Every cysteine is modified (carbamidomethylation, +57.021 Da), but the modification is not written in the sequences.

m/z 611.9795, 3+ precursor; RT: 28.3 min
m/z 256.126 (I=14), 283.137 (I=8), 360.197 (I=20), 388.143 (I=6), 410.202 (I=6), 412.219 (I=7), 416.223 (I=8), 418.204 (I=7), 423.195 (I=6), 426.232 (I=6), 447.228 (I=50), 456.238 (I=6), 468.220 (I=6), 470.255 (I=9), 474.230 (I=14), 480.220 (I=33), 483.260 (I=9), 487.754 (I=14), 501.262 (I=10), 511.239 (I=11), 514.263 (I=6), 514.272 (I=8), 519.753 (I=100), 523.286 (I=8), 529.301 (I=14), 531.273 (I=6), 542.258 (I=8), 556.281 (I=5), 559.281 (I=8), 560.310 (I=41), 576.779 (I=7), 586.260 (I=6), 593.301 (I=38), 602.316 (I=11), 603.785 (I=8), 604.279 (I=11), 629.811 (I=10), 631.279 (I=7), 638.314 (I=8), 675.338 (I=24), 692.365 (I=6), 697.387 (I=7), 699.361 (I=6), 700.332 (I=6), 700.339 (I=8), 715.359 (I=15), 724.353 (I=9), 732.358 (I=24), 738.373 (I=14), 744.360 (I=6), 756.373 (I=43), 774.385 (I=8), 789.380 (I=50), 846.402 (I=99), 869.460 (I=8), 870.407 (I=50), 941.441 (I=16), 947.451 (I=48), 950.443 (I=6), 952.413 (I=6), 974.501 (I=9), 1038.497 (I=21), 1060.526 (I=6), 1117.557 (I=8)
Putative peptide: ATTITAGTGLTGGGDLSANR - very strong, 99%
Mods: none
Chemical formula: C74H128N24O30
Share of listed intensity explained: 42%
Bond coverage: 12 of 19
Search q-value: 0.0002
Protein's organism: Mycobacterium phage
Order taken from the database: A1-I4, T5-A6, G7-T8, A18-R20
Peaks accounted for:
b3-H2O+ 256.126
y3+ 360.197
y4+ 447.228
b5-H2O+ 470.255
y10++ 474.230
y12++ 559.281
y5+ 560.310
y14++ 638.314
y6+ 675.338
b8-H2O+ 699.361
y16++ 724.353
y7+ 732.358
y8+ 789.380
y9+ 846.402
b10-H2O+ 869.460
y10+ 947.451
y11+ 1060.526
y12+ 1117.557
Likely co-fragmented peptide: ANPANYLGTM[Oxidation]R [z=2] - b3+ 283.137, b5+ 468.220, y4+ 480.220, y5+ 593.301, b6+ 631.279, b7+ 744.360, y7+ 870.407, y8+ 941.441, y9+ 1038.497

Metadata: Organism of origin: Mycobacterium phage Bxb1. Pelleted phage particles lysed in 5% SDS/TEAB, S-trap trypsin digestion, desalting; nanoElute 2 with Aurora C18 column, 60 min gradient, timsTOF Pro 2 DDA-PASEF. Recorded for this sample: material: purified phage particles; extract: SDS lysate, S-trap tryptic digest. The peptides result from digestion with trypsin. Spectra were acquired on timsTOF Pro 2.